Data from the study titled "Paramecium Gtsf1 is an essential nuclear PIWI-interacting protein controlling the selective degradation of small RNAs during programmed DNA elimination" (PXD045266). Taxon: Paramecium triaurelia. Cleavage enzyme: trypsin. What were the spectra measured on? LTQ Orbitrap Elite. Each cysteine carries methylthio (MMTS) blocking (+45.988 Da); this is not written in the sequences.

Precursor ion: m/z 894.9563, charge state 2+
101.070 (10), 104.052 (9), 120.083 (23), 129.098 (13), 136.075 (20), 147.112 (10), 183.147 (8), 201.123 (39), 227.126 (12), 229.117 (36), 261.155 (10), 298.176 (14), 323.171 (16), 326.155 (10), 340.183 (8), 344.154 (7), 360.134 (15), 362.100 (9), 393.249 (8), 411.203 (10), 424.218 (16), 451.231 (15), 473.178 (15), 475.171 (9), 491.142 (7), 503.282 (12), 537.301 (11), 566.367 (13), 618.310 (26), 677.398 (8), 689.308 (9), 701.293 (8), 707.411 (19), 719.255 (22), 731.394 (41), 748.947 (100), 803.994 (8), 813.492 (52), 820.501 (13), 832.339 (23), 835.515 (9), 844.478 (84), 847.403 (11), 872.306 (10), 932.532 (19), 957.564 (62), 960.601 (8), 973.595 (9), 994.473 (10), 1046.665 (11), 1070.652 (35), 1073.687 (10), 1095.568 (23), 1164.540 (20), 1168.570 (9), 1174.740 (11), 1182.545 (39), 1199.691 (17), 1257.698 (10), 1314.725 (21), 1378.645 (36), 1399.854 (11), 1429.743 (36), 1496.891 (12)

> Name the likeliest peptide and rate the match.
DLMDDELIILDQVEK (confidence 90%)

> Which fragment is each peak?
101.070 Q immonium
104.052 M immonium
147.112 y1
201.123 a2
229.117 b2
362.100 int. MDD
491.142 int. MDDE
503.282 y4
618.310 y5
719.255 b6
731.394 y6
832.339 b7
844.478 y7
957.564 y8
1070.652 y9
1199.691 y10
1314.725 y11
1429.743 y12